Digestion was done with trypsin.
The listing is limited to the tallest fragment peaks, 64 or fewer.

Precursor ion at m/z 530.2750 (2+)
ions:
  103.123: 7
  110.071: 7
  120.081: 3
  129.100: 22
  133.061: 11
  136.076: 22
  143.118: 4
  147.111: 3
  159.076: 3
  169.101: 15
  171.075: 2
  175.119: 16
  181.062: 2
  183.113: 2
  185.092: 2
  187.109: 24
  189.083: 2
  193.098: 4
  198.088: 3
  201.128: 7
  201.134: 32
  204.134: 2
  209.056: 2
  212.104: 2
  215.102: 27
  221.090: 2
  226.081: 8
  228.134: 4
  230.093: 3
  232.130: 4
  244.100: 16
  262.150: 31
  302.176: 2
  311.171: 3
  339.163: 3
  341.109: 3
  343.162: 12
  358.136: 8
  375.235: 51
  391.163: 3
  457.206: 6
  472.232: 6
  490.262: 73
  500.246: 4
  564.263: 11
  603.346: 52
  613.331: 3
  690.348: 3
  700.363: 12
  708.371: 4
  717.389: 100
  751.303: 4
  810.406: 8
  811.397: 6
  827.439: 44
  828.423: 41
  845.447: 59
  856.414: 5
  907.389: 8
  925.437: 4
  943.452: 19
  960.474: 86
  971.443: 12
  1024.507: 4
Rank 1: VDQNLDISR, high
PTMs: none
Formula: C43H74N14O17
Monoisotopic mass: 1058.5356 Da
Error: -0.2 ppm
Explained intensity: 71%
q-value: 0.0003
Observed mass: 1058.535 Da
Peak annotations: 175.119 y1; 262.150 y2; 375.235 y3; 490.262 y4; 603.346 y5; 302.176 y5^2; 717.389 y6; 845.447 y7; 960.474 y8; 215.102 b2; 343.162 b3; 457.206 b4; 700.363 y6-NH3; 827.439 y7-H2O; 828.423 y7-NH3; 943.452 y8-NH3; 472.232 y8-NH3^2; 187.109 a2; 228.134 internal-NL; 358.136 internal-DQN